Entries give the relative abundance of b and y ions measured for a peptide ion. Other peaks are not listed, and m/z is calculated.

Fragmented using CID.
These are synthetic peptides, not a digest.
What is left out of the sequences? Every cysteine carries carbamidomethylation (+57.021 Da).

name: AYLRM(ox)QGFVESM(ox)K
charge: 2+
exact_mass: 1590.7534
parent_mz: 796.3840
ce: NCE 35
mz: [235.108, 294.148, 348.192, 381.180, 390.197, 407.194, 471.223, 492.242, 504.293, 510.223, 541.776, 606.298, 609.291, 622.792, 649.814, 651.328, 679.334, 723.331, 756.360, 779.387, 813.381, 836.408, 941.440, 983.477, 1082.545, 1088.475, 1211.588, 1244.576, 1298.620, 1357.660, 1445.655]
int: [0.02, 0.04, 0.02, 0.40, 0.03, 0.01, 0.01, 0.19, 0.16, 0.27, 0.04, 0.08, 0.22, 0.06, 0.06, 0.09, 0.16, 0.28, 0.20, 0.62, 0.14, 0.09, 0.05, 0.42, 0.79, 0.08, 1.00, 0.03, 0.22, 0.01, 0.18]
label: ["b2", "y2", "b3", "y3", "b6++", "y7++", "y8++", "b8++", "b4", "y4", "b9++", "b10++", "y5", "y10++", "b11++", "b5", "y11++", "b12++", "y6", "b6", "y7", "b7", "y8", "b8", "b9", "y9", "b10", "y10", "b11", "y11", "b12"]

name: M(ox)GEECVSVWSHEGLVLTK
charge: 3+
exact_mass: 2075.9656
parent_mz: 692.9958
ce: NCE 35
mz: [205.064, 248.160, 287.202, 334.107, 361.245, 380.234, 448.764, 460.313, 463.149, 492.280, 573.397, 585.319, 623.180, 630.419, 634.854, 659.763, 678.370, 722.248, 724.284, 727.904, 759.461, 807.919, 809.280, 809.337, 858.871, 872.440, 896.520, 908.349, 915.413, 936.962, 965.472, 965.937, 983.552, 1094.428, 1169.631, 1181.460, 1268.700, 1355.732, 1504.583, 1617.667, 1743.873]
int: [0.03, 0.02, 0.01, 0.11, 0.06, 0.04, 0.13, 0.05, 0.07, 0.10, 0.06, 0.39, 0.09, 0.16, 0.18, 0.08, 0.54, 0.06, 0.04, 0.34, 0.12, 0.65, 0.16, 0.16, 0.08, 1.00, 0.08, 0.09, 0.05, 0.39, 0.39, 0.39, 0.11, 0.02, 0.08, 0.01, 0.01, 0.02, 0.01, 0.01, 0.01]
label: ["b2", "y2", "y5++", "b3", "y3", "y7++", "y8++", "y4", "b4", "y9++", "y5", "y10++", "b5", "y6", "y11++", "b11++", "y12++", "b6", "b12++", "y13++", "y7", "y14++", "b7", "b14++", "b15++", "y15++", "y8", "b8", "b16++", "y16++", "y17++", "b17++", "y9", "b9", "y10", "b10", "y11", "y12", "b13", "b14", "y15"]

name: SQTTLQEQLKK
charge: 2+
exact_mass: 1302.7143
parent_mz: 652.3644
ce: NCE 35
mz: [216.098, 275.208, 317.146, 323.200, 387.229, 388.292, 418.193, 443.771, 494.295, 516.350, 579.312, 608.848, 645.393, 659.336, 773.452, 788.378, 886.536, 916.437, 987.583, 1029.521, 1088.631, 1157.616]
int: [0.23, 0.13, 0.10, 0.02, 0.02, 0.15, 0.03, 0.08, 0.13, 0.19, 0.04, 0.14, 0.33, 0.04, 0.64, 0.12, 0.49, 0.10, 0.67, 0.25, 1.00, 0.14]
label: ["b2", "y2", "b3", "y5++", "y6++", "y3", "b4", "y7++", "y8++", "y4", "b10++", "y10++", "y5", "b6", "y6", "b7", "y7", "b8", "y8", "b9", "y9", "b10"]

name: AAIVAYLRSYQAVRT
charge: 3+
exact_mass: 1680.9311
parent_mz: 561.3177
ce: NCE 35
mz: [188.121, 256.166, 276.167, 287.669, 355.234, 369.201, 375.235, 426.271, 429.763, 446.272, 473.279, 490.767, 547.309, 554.811, 574.331, 589.334, 618.840, 628.841, 654.359, 664.359, 702.419, 713.894, 737.394, 770.436, 781.944, 805.954, 824.426, 858.520, 945.552, 980.527, 1108.615, 1307.711]
int: [0.01, 0.12, 0.02, 0.01, 0.12, 0.03, 0.05, 0.12, 0.15, 0.13, 0.08, 0.15, 0.24, 0.06, 0.16, 0.07, 0.17, 0.34, 0.07, 1.00, 0.08, 0.88, 0.05, 0.32, 0.19, 0.02, 0.12, 0.03, 0.03, 0.01, 0.01, 0.01]
label: ["y3++", "b3", "y2", "y5++", "b4", "y6++", "y3", "b5", "b8++", "y4", "b9++", "y8++", "y9++", "b10++", "y5", "b6", "b11++", "y10++", "b12++", "y11++", "b7", "y12++", "y6", "y13++", "b14++", "y14++", "y7", "b8", "b9", "y8", "b10", "b12"]

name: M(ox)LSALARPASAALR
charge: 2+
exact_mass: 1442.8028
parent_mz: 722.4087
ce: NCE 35
mz: [261.127, 288.203, 343.203, 348.159, 359.240, 380.213, 419.196, 421.254, 430.277, 464.258, 513.314, 517.309, 532.280, 543.292, 548.833, 578.811, 588.346, 592.349, 603.317, 635.353, 648.891, 685.399, 759.418, 841.500, 856.471, 912.537, 927.508, 1014.540, 1025.621, 1085.577, 1096.659, 1156.614, 1183.691, 1269.698, 1296.775]
int: [0.07, 0.05, 0.06, 0.04, 0.05, 0.04, 0.08, 0.03, 0.08, 0.04, 0.06, 0.07, 0.09, 0.09, 0.14, 0.16, 0.05, 0.12, 0.15, 0.11, 0.30, 1.00, 0.23, 0.01, 0.03, 0.09, 0.03, 0.04, 0.05, 0.09, 0.01, 0.12, 0.06, 0.41, 0.07]
label: ["b2", "y2", "y7++", "b3", "y3", "b7++", "b4", "y8++", "y4", "b9++", "y10++", "y5", "b5", "b11++", "y11++", "b12++", "y6", "y12++", "b6", "b13++", "y13++", "y7", "b7", "y8", "b8", "y9", "b9", "b10", "y10", "b11", "y11", "b12", "y12", "b13", "y13"]

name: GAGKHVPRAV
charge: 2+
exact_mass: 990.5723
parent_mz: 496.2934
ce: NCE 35
mz: [186.087, 189.123, 226.124, 314.182, 324.185, 339.706, 345.224, 402.235, 403.753, 432.264, 437.754, 442.277, 451.241, 467.783, 541.346, 550.310, 647.362, 678.405, 806.500, 863.521]
int: [0.17, 0.01, 0.01, 0.08, 0.01, 0.21, 0.03, 0.08, 0.04, 0.10, 0.10, 0.67, 0.03, 0.03, 0.44, 0.33, 0.01, 1.00, 0.01, 0.01]
label: ["b3", "y2", "b5++", "b4", "b7++", "y6++", "y3", "b8++", "y7++", "y8++", "b9++", "y4", "b5", "y9++", "y5", "b6", "b7", "y6", "y7", "y8"]